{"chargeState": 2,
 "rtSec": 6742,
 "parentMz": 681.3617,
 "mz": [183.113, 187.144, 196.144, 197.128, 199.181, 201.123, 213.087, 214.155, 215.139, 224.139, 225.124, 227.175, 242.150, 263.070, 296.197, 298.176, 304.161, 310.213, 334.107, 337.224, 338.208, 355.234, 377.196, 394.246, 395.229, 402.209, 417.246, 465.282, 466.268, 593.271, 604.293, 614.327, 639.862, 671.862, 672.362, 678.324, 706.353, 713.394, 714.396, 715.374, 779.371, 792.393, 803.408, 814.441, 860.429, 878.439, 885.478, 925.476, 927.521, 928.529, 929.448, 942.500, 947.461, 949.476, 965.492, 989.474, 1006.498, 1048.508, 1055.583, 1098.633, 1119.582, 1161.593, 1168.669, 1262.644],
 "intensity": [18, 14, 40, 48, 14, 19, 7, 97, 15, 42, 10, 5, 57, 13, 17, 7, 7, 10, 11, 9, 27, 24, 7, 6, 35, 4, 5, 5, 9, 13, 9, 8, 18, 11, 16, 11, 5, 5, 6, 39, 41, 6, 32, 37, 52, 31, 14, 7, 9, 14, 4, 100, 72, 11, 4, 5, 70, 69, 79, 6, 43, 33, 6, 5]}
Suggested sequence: VTLTSGPLSEAMR
Probability: 0.99
Modifications: none | Intensity explained: 24% | Bond coverage: 9 of 12 | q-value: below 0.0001 | Protein match: PNPLA domain-containing protein (CT1556, Q8KC70) | Position in protein: 158-170
Fragment ions:
  183.113 b2-H2O
  201.123 b2
  296.197 b3-H2O
  298.176 int PLS
  377.196 y3
  402.209 y7++
  593.271 y5
  706.353 y6
  803.408 y7
  860.429 y8
  929.448 y9-H2O
  947.461 y9
  1048.508 y10
  1161.593 y11
  1262.644 y12
Further peaks fit a co-eluting peptide: QLIGAVTNM(+15.99)IER [z=2] - b2 242.150, y2 304.161, b3 355.234, y3 417.246, y5 678.324, y6 779.371, y7 878.439, y8 949.476, y9 1006.498, y10 1119.582

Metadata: The biological source of the sample is Chlorobaculum tepidum TLS. Sample details: material: whole cell lysate; time: 40 hours post incubation. The peptides result from digestion with trypsin. The peptide ions were fragmented by HCD.